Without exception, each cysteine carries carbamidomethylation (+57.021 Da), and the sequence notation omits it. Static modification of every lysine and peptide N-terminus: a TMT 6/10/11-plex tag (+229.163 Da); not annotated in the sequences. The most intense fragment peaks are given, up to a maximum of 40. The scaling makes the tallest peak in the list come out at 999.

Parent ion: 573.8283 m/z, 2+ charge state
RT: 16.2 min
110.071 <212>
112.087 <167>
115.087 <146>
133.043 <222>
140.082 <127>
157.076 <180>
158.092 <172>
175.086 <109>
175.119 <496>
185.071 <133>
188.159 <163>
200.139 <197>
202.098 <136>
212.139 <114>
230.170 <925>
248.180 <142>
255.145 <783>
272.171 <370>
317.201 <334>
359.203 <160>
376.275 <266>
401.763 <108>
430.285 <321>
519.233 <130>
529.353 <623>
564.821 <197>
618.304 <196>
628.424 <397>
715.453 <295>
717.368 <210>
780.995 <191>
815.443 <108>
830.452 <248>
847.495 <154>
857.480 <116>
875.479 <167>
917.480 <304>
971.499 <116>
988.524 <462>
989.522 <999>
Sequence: SLVVSCPR (confidence 0.99)
PTMs: only the fixed ones
Chemical formula: C46[13C]4H88N13[15N]O14S
Calculated mass: 1145.6430 Da
Precursor error: -0.8 ppm
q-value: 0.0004
Protein: Nibrin (NBN, Q9DE07)
Protein positions: 660-667
Peaks accounted for:
intact tag 230.170
y2-NH3 255.145
b3 529.353
y1 175.119
b4 628.424
y2 272.171
b1 317.201
b2 430.285
b5 715.453
y7 830.452
imm C(cam) 133.043
y6 717.368
p-H2O^2 564.821
y5 618.304
y1-NH3 158.092
imm R-NH3 112.087
b6 875.479
y4 519.233
b6-H2O 857.480

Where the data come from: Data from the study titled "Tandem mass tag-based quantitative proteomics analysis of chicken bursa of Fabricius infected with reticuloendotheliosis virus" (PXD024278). In terms of species, the sample is from Gallus gallus. Conditions of this sample: strain: specific-pathogen-free chicken; material: bursa of Fabricius; fraction: 5. The protein sample was treated with trypsin for digestion. Mass spectrometer: Q Exactive Plus. Fragmentation method: HCD.